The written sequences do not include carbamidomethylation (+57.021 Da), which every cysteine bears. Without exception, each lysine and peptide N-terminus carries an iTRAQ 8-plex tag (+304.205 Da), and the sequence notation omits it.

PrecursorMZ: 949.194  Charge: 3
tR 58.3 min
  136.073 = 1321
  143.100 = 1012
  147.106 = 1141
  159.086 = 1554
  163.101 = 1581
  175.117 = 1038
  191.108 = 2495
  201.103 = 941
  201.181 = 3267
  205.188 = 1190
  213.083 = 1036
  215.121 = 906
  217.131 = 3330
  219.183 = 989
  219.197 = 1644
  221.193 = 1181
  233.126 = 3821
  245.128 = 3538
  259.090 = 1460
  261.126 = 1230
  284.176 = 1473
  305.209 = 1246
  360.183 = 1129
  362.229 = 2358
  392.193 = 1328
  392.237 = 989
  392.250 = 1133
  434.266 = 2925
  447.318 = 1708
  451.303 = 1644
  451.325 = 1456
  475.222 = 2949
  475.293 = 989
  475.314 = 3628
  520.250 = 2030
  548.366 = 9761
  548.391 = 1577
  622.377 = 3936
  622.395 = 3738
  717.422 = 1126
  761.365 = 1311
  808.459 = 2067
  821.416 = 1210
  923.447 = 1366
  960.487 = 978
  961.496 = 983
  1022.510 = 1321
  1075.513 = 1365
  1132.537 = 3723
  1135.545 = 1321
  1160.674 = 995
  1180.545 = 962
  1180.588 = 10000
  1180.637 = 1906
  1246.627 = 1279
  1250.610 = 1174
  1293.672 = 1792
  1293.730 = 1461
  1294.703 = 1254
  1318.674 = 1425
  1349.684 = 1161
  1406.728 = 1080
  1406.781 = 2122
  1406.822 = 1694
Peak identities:
| m/z | ion |
|---|---|
| 305.209 | whole tag |
| 362.229 | b1 |
| 392.193 | PFF internal |
| 447.318 | a2 |
| 451.325 | y1 |
| 475.314 | b2 |
| 520.250 | PFFQ internal |
| 548.366 | y2 |
| 622.395 | b3 |
| 808.459 | b4 |
| 1180.588 | b7 |
| 1293.672 | b8 |
| 1406.781 | b9 |
Best match: GIFWQEDIIPFFQSATLPK 99%
Mods: only the fixed ones; Molecular formula: C123[13C]14H205N29[15N]2O34; Matched intensity: 34%; Source protein: UDP-arabinopyranose mutase (Ahy_A05g024137, A0A445D5H5); Observed mass: 2844.560 Da; Order not fixed by the main ion series: Q5-D7, P10-L17

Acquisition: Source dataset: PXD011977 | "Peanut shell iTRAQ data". Sample species: Arachis hypogaea. Digest: trypsin. Mass spectrometer used: TripleTOF 5600.